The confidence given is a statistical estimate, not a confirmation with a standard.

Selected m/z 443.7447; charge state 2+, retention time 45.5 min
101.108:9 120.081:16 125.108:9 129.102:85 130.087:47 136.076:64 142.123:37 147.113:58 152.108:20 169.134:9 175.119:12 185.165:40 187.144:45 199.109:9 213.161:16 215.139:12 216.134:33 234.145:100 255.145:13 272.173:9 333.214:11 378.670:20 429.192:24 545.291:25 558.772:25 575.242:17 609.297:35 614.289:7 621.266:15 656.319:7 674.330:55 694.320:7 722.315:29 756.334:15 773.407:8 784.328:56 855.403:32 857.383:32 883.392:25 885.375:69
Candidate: LVEAMAPR
Confidence in the match: 99%
Other possibilities: none found
Modifications: none; Precursor mass error: +0.7 ppm; Matched intensity: 16%; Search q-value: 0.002; Order not shown by the fragments: A4-A6
Labelled peaks: y1 (175.119), a2 (185.165), b2 (213.161), y2-NH3 (255.145), y2 (272.173), y5 (545.291), y6-H2O (656.319), y6 (674.330), y7 (773.407)

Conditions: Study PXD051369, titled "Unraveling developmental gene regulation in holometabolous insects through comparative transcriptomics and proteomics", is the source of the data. The sample analysed here came from Bombyx mori. The sample: material: whole animal; time: pupa, day 3 post-pupation; stage: pupa. The protease used was trypsin. The peptide ions were fragmented by HCD; the mass spectrometer was Orbitrap Exploris 480.